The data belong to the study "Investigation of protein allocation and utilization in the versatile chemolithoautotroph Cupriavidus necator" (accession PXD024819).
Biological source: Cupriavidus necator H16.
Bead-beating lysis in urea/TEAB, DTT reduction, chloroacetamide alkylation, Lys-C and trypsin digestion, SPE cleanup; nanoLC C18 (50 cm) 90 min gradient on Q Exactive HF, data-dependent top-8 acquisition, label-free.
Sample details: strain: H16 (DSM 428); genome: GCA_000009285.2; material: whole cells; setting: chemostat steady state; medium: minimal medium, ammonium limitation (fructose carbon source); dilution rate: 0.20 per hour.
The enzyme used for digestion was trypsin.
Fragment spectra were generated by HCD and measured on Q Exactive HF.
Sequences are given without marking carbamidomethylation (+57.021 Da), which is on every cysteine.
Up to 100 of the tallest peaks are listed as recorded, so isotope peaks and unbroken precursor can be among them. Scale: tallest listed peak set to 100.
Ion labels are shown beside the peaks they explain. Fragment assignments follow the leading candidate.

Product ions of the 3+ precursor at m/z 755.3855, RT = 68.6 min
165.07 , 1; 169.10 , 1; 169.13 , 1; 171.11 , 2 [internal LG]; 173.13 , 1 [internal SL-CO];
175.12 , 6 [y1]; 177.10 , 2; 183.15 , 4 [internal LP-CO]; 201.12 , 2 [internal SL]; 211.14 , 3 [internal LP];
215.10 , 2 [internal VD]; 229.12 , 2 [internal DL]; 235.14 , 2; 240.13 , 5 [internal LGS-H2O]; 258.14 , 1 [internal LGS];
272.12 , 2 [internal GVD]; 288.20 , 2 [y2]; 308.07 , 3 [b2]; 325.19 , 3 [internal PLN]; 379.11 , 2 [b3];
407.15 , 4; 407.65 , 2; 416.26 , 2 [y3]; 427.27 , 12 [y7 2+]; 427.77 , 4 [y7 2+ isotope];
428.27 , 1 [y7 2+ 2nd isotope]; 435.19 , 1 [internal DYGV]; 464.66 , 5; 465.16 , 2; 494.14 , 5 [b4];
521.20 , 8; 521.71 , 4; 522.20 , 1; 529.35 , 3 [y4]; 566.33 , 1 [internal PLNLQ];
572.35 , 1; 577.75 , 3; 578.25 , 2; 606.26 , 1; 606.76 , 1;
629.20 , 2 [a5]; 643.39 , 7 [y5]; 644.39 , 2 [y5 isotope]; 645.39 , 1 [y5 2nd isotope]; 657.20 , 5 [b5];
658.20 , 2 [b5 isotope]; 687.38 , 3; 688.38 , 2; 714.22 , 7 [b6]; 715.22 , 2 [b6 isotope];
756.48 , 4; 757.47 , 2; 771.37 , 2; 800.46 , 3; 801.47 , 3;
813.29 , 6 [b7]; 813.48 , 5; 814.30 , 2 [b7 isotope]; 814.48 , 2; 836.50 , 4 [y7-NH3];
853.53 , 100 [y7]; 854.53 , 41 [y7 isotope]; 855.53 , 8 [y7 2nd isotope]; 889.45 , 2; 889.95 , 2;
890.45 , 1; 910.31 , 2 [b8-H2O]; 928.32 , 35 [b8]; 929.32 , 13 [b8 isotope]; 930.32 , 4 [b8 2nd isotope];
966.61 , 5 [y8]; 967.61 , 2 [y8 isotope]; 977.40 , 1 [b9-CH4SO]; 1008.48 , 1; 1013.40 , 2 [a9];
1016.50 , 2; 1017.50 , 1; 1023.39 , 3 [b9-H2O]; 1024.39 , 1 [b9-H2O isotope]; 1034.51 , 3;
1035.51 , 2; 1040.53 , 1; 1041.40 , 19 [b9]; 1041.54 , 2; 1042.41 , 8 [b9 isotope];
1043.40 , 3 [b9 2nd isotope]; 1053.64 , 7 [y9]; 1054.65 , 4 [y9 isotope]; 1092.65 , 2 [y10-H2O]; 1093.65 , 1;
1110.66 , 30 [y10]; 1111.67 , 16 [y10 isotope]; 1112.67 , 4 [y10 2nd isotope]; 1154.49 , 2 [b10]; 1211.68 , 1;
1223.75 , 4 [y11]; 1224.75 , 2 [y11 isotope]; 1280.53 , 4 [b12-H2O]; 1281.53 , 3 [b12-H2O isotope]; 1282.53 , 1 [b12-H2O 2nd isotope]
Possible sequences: {"M[Oxidation]CADYGVDLLGSLPLNLQIR": "99%"}
Formula: C98H162N26O31S2; Calculated mass: 2263.1341 Da; Bond coverage: 17 of 19; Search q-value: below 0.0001